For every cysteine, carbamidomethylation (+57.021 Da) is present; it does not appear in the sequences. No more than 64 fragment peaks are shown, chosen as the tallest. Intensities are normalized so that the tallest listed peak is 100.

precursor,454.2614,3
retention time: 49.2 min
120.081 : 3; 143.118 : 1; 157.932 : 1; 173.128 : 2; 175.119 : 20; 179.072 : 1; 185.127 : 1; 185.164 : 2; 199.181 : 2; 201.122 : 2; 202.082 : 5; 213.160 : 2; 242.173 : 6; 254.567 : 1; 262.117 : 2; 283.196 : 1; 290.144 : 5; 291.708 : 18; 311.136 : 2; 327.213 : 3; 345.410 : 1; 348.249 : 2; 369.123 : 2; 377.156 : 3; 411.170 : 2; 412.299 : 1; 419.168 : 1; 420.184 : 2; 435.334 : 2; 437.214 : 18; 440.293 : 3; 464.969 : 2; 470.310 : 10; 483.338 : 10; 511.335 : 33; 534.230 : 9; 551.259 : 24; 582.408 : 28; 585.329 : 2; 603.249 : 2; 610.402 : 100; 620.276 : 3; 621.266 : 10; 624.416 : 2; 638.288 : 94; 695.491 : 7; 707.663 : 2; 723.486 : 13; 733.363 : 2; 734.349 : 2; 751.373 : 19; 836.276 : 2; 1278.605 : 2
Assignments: 175.12 y1 +R, 290.14 y2 +D, 437.21 y3 +F, 551.26 y4 +N, 638.29 y5 +S, 751.37 y6 +I, 327.21 b3 +GLR, 440.29 b4 +L, 511.34 b5 +A, 610.40 b6 +V, 723.49 b7 +I, 420.18 y3-NH3, 534.23 y4-NH3, 620.28 y5-H2O, 621.27 y5-NH3, 311.14 y5-NH3^2+, 733.36 y6-H2O, 734.35 y6-NH3, 143.12 a2, 483.34 a5, 582.41 a6, 695.49 a7, 173.13 IS-CO internal, 185.13 LA internal, 185.16 VI-CO internal, 201.12 IS internal, 202.08 SN internal, 213.16 VI internal, 262.12 NF internal, 120.08 imm. F
Peptide call: GLRLAVISNFDR, probability 99%
Mods: none
Molecular formula: C60H101N19O17
Monoisotopic mass: 1359.7623 Da
Precursor error: +0.1 ppm
Cleavages seen: 9 of 11
Residues whose order the peaks leave open: G1-R3

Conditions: Taxon: Homo sapiens. The protease used was trypsin. Dissociation method: HCD.